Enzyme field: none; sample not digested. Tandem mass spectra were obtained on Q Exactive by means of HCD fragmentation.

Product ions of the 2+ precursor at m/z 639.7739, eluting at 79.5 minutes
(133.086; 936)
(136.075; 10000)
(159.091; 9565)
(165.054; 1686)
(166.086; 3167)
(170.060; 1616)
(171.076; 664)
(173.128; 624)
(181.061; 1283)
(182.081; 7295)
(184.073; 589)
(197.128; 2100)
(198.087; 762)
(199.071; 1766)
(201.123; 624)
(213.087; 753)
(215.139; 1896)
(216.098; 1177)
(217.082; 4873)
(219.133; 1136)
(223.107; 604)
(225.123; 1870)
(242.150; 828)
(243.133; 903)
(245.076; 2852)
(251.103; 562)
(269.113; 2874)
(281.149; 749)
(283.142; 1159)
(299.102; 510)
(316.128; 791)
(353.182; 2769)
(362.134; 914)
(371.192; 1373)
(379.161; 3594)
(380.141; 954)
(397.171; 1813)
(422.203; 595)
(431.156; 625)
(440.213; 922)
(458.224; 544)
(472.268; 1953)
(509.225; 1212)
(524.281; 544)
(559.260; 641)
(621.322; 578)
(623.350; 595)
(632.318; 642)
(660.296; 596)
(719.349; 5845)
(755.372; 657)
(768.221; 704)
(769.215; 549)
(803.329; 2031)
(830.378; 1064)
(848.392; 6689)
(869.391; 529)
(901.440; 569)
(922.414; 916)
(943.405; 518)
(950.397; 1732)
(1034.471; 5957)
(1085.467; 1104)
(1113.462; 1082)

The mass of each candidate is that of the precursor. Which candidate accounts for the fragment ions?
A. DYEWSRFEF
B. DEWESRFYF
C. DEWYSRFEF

B, peptide DEWESRFYF.

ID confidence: very high, 99%
Fragment matches: 136.075 immonium Y, 159.091 immonium W, 848.392 y6, 1034.471 y7, 719.349 y5, 217.082 a2, 166.086 y1, 245.076 b2, 803.329 b6, 950.397 b7, 509.225 y7-NH3++, 1085.467 a8, 1113.462 b8, 830.378 y6-H2O, 316.128 int EW, 632.318 y4, 559.260 int WESR, 431.156 b3